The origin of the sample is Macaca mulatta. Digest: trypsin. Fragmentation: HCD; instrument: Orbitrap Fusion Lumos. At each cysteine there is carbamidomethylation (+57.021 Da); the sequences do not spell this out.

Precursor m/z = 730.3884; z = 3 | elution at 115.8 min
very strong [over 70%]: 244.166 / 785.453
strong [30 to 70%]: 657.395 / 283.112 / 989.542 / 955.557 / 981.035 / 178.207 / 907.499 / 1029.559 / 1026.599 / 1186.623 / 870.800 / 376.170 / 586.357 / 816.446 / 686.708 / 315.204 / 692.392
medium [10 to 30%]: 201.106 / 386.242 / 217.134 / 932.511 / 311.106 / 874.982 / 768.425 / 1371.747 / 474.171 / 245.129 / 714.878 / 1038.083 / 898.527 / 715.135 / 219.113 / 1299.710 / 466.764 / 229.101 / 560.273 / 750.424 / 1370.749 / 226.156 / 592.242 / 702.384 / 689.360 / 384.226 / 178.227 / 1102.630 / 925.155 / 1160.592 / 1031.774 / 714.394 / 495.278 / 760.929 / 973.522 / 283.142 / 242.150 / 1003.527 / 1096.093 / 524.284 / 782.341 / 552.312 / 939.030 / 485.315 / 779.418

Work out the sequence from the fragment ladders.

Given a precursor m/z of 730.3884 and a charge of 3+, the neutral mass equals 2188.143 Da.

y ions, from the C-terminus, starting at water plus a proton (19.018):
y2 244.166: +225.148 = possibly K + P
y3 315.204: +71.038 = A
y4 386.242: +71.038 = A
y5 485.315: +99.073 = V
y6 586.357: +101.042 = T
y7 657.395: +71.038 = A
y8 785.453: +128.058 = Q
y9 898.527: +113.074 = L/I
y10 955.557: +57.030 = G
y11 1026.599: +71.042 = A
y12 1186.623: +160.024 = C(+57.02)
y13 1299.710: +113.087 = L/I
y14 1370.749: +71.039 = A
Difference between MH+ and the last y ion: 818.40 = residues left unassigned

Take a proton (1.007) as the start and read the b series from the N-terminus:
b2 229.101: +228.094 = possibly D + L/I, or E + V, or M + P, or N + N
b3 376.170: +147.069 = F
b5 592.242: +216.072 = possibly D + T, or E + S
b(n) 1003.527: +411.285 = residues left unassigned

From b 592.242, y 1370.749 and the neutral mass: 227.17 = possibly K + V

The steps fix <228.094>F<216.072><227.17>ALCAGLQATVAA<225.148>, where a mass stands for residues that they leave open. Read L as L or I.

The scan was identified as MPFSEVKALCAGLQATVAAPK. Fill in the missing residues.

Gap 228.094 -> MP (228.093)
Gap 216.072 -> SE (216.075)
Gap 227.17 -> VK (227.163)
Gap 225.148 -> PK (225.148)
Total: 2188.138 Da calculated, 2188.143 Da from the precursor.

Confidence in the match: 0.99
Fragment ions:
y2 244.166
y3 315.204
y4 386.242
y5 485.315
y6 586.357
y7 657.395
y8 785.453
y9 898.527
y10 955.557
y11 1026.599
y12 1186.623
y13 1299.710
y14 1370.749
y18 2+ 907.499
y19 2+ 981.035
y20 2+ 1029.559
y20 3+ 686.708
b2 229.101
b3 376.170
b5 592.242
b9 1003.527
y2-H2O 226.156
y8-NH3 768.425
y8-H2O 2+ 384.226
a2 201.106
int PF-CO 217.134
int LQ 242.150
int PF 245.129
int PFSEV 560.273
y14 13C 1371.747